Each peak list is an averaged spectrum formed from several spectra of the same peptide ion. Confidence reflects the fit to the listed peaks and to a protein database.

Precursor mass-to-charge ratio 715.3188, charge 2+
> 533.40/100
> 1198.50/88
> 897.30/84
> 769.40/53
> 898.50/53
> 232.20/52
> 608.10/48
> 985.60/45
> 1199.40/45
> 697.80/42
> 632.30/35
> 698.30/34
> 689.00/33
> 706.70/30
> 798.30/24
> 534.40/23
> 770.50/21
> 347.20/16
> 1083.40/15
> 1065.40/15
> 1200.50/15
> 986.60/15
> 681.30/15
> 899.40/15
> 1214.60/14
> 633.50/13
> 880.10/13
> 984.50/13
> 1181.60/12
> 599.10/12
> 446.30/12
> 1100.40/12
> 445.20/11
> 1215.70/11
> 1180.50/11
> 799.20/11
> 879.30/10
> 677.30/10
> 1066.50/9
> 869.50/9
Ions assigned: {"y2": 232.20, "y3": 347.20, "b4": 445.20, "y4": 446.30, "y5": 533.40, "y5 iso1": 534.40, "y11^2": 608.10, "y6": 632.30, "precursor-18^2": 706.70, "y7": 769.40, "y7 iso1": 770.50, "b7": 798.30, "b7 iso1": 799.20, "b8-18": 879.30, "b8": 897.30, "y8": 898.50, "y8 iso1": 899.40, "b9": 984.50, "y9": 985.60, "y9 iso1": 986.60, "b10-18": 1065.40, "b10": 1083.40, "y10": 1100.40, "b11-18": 1180.50, "b11": 1198.50, "b11 iso1": 1199.40, "y11": 1214.60, "y11 iso1": 1215.70}
Candidate sequences:
1) SQNDSEHVSVDGR - 99%
Chemical formula: C55H88N20O25 | Monoisotopic mass: 1428.6229 Da | Matched intensity: 80% | Bonds covered: 10 of 12 | Protein: Uncharacterized protein YodD (yodD, P64519) | Location: 37-49 | Species: Escherichia coli

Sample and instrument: The biological source of the sample is Escherichia coli. The fragments were produced by CID. Expect fragment mass errors of up to 0.5 m/z.